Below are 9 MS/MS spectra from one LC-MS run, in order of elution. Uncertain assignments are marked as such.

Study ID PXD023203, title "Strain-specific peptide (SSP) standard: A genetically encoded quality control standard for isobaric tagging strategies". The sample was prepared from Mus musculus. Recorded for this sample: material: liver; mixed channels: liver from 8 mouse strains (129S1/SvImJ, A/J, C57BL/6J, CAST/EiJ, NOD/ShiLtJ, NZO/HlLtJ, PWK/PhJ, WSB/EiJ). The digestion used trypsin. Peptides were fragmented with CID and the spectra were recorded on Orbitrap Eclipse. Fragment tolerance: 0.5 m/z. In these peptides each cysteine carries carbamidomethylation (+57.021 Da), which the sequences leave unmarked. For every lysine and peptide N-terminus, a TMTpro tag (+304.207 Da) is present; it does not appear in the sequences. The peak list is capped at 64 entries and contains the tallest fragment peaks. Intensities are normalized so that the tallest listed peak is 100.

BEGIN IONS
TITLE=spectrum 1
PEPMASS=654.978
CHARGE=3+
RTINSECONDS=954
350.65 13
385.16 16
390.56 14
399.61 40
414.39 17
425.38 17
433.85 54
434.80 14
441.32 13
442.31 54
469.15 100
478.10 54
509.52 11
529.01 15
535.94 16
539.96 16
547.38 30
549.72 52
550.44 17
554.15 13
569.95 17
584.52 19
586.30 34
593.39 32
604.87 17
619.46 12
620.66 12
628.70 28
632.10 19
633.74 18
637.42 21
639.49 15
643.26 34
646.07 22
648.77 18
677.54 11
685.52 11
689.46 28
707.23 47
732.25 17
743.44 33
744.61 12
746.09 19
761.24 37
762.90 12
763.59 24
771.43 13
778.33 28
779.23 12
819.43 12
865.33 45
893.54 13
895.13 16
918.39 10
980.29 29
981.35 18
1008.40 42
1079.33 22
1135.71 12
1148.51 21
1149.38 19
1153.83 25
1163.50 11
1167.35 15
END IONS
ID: HSGPNS(fo)ADSANDGFVR
Assignment confidence: uncertain, 45%
Not ruled out: HSGPNSADS(fo)ANDGFVR [outside chance, 30%]
Measured neutral mass: 1961.912 Da
Annotation for the leading candidate:
b5++ 399.61
b1 442.31
y4 478.10
b8++ 549.72
b3 586.30
y5 or b9++ 593.39
b10++ 628.70
y13++ 689.46
y6 707.23
b12++ 743.44
y15++ 761.24
b13-H2O++ 762.90
y7 778.33
y7 iso1 779.23
y8 865.33
b15++ 895.13
y9 980.29
y9 iso1 981.35

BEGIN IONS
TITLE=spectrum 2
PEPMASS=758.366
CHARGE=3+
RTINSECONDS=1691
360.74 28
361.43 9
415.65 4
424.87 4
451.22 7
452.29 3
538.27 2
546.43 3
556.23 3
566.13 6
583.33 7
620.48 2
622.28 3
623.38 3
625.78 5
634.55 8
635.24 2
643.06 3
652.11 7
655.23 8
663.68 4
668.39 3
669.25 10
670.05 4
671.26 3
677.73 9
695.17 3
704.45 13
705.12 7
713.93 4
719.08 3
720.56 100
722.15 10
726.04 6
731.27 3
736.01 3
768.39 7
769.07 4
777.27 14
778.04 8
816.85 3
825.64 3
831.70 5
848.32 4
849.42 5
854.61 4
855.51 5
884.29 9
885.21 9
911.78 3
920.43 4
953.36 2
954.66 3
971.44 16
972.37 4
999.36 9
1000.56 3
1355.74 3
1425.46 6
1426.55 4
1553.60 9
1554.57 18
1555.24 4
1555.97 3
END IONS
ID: EDGDYSPNGS(fo)AQPGDK
Assignment confidence: probable, 85%
Species: Mus musculus | Measured neutral mass: 2272.076 Da
Annotation:
y4++ 360.74
b4++ 361.43
y1 451.22
y8++ 546.43
y2 566.13
b10-H2O++ or b10-NH3++ 669.25
b10++ 677.73
y11++ 695.17
b11-H2O++ 704.45
y4 720.56
b12++ or y12++ 777.27
y5 848.32
b5 884.29
y15++ 920.43
b6-H2O 953.36
b6 971.44
b6 iso1 972.37
b11 1425.46
b11 iso1 1426.55
b12 1553.60

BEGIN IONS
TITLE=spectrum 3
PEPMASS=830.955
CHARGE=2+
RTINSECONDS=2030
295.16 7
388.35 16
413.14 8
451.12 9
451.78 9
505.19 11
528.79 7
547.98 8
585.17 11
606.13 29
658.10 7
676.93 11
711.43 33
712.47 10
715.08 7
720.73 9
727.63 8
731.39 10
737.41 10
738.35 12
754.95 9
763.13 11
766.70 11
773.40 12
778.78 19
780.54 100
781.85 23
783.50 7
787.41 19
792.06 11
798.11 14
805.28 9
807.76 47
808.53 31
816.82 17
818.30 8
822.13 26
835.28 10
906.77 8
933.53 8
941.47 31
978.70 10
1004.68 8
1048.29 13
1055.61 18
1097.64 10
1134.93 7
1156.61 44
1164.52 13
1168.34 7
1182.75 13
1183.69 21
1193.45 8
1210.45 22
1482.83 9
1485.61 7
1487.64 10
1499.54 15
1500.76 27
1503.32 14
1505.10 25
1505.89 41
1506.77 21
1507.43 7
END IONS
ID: TVTNDPS(fo)YK
Assignment confidence: probable, 85%
Species: Mus musculus | Measured neutral mass: 1659.895 Da
Annotation:
y1 451.12
b2 505.19
b3 606.13
y3-H2O 711.43
y3-H2O iso1 712.47
b5-NH3 818.30
precursor-H2O++ 822.13
b5 835.28
y5 941.47
y6 1055.61
y7 1156.61
b8-NH3 1193.45
b8 1210.45

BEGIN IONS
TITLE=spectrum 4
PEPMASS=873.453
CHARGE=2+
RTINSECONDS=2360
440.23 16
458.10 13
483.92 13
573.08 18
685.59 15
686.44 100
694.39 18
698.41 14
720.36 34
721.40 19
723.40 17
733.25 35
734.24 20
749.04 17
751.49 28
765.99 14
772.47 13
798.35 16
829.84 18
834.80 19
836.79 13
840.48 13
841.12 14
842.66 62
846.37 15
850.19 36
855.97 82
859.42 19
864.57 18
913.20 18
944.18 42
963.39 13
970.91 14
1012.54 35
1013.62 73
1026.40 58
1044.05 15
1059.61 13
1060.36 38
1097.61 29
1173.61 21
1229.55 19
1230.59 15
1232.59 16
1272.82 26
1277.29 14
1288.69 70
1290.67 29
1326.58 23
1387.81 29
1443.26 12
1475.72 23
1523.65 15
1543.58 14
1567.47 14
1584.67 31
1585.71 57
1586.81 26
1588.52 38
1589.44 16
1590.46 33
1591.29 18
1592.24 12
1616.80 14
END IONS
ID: S(fo)TQAPQDIDVSPR
Assignment confidence: favoured, 80%
Not ruled out: ST(fo)QAPQDIDVSPR [outside chance, 10%]
Species: Mus musculus | Measured neutral mass: 1744.891 Da
Annotation for the leading candidate:
y4-H2O 440.23
y4 458.10
y5 573.08
y6 686.44
b4 720.36
b4 iso1 721.40
precursor-H2O++ 864.57
y9 1026.40
b7 1060.36
y10 1097.61
b8 1173.61
b9 1288.69
y12 1326.58
b10 1387.81

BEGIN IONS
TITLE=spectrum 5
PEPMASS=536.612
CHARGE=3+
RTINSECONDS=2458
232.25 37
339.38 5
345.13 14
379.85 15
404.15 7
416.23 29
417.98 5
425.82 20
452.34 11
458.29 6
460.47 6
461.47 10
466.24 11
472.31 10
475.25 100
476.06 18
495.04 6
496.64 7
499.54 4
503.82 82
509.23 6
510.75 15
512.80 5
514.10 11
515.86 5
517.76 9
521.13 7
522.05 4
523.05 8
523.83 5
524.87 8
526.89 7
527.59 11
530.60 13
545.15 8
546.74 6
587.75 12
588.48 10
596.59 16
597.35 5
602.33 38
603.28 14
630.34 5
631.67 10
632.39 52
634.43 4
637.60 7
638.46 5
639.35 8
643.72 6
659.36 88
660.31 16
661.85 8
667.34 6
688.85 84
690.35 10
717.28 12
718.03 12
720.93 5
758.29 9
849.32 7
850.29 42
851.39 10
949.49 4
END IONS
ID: VN(deam)SDEVGGEALGR
Assignment confidence: probable, 95%
Measured neutral mass: 1606.814 Da
Annotation:
y2 232.25
y3 345.13
y8++ 379.85
b1 404.15
y4 416.23
b6-H2O++ 466.24
b6++ 475.25
b7++ 503.82
precursor-H2O+++ 530.60
b9-H2O++ 587.75
y6 602.33
y6 iso1 603.28
b10++ 632.39
y7 659.36
y7 iso1 660.31
b11++ 688.85
b12++ 717.28
y8 758.29
b5 850.29
b5 iso1 851.39
b6 949.49

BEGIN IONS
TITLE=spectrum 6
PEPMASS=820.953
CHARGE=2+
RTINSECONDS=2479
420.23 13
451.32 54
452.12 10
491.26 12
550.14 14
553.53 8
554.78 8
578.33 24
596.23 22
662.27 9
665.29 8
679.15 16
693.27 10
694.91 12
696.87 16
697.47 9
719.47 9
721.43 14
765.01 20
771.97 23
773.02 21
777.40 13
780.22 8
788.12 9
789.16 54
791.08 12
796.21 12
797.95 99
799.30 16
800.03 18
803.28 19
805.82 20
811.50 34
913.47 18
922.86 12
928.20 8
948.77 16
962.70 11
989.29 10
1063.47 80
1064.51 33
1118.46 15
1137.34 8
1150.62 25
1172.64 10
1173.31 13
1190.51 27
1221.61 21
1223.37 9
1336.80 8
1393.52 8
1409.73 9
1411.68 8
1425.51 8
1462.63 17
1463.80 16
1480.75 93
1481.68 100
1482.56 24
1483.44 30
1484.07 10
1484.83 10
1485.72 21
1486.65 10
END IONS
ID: DASPGS(fo)TLEK
Assignment confidence: uncertain, 55%
Not ruled out: DASPGST(fo)LEK [outside chance, 30%]
Species: Mus musculus | Measured neutral mass: 1639.891 Da
Annotation for the leading candidate:
b1 420.23
y1 451.32
b2 491.26
b3 578.33
y4-NH3 777.40
precursor-H2O++ 811.50
y7 1063.47
y7 iso1 1064.51
y8 1150.62
b9-H2O 1172.64
b9 1190.51
y9 1221.61

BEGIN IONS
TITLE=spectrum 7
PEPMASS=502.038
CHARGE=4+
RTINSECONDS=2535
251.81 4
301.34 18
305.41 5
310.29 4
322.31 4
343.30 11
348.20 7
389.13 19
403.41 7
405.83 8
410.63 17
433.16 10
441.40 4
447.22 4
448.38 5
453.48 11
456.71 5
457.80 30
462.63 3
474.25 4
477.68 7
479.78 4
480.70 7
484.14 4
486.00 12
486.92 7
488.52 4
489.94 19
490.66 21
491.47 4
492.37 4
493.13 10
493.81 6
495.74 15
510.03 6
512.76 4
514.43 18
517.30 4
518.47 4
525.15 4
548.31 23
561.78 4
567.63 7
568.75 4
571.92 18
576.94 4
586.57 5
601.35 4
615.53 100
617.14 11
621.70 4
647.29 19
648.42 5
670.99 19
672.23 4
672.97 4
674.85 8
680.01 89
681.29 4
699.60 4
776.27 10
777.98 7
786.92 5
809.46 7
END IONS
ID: QS(fo)VESDIHGLRK
Assignment confidence: probable, 90%
Species: Mus musculus | Measured neutral mass: 2004.123 Da
Annotation:
y6+++ 343.30
y8+++ 410.63
b1 433.16
y5++ 457.80
b6++ 489.94
y6++ 514.43
b2 548.31
y7++ 571.92
y8++ 615.53
b3 647.29
b3 iso1 648.42
y9-H2O++ 670.99
y9++ 680.01
b4 776.27

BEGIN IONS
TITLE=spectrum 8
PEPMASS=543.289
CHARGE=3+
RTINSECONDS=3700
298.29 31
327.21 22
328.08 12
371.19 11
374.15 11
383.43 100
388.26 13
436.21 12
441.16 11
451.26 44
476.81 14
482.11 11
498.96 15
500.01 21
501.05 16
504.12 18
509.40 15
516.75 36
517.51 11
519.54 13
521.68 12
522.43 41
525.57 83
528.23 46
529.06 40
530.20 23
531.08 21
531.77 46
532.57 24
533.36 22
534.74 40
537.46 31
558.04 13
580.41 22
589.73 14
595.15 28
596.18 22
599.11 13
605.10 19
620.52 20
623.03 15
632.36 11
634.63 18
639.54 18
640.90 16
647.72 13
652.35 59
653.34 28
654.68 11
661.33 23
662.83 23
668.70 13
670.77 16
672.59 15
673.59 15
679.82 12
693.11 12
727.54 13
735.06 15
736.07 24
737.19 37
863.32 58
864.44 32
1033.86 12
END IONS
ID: T(fo)LNSDLGPHWR
Assignment confidence: uncertain, 45%
Not ruled out: TLNS(fo)DLGPHWR [outside chance, 35%]
Measured neutral mass: 1626.845 Da
Annotation for the leading candidate:
y4++ 298.29
y6++ 383.43
precursor-H2O+++ 537.46
y4 595.15
b9++ 634.63
y5 652.35
y5 iso1 653.34
b3 661.33
b10++ 727.54
b5 863.32
b5 iso1 864.44

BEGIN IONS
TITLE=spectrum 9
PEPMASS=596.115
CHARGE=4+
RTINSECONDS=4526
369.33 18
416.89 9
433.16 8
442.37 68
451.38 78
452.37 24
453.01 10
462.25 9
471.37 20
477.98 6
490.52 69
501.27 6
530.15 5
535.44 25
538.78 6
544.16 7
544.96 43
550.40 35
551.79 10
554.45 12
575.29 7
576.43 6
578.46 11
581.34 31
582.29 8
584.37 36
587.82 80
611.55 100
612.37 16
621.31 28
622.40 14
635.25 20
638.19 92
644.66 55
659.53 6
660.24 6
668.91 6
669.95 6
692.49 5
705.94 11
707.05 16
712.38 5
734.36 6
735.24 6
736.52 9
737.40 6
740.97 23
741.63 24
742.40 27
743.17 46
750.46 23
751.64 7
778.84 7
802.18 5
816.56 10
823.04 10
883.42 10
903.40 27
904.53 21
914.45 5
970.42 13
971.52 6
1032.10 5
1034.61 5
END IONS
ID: KPT(fo)VVLHGYEAVK
Assignment confidence: probable, 85%
Measured neutral mass: 2380.431 Da
Annotation:
b1++ 369.33
y1 451.38
y1 iso1 452.37
b8+++ 490.52
b9+++ 544.96
y2 550.40
y7++ 554.45
b5++ 581.34
b10+++ 587.82
y3 621.31
y3 iso1 622.40
b6++ 638.19
b12+++ 644.66
b8++ 735.24
y4 750.46
y4 iso1 751.64
b9++ or b2-H2O 816.56
y12++ 823.04
y6 970.42
y6 iso1 971.52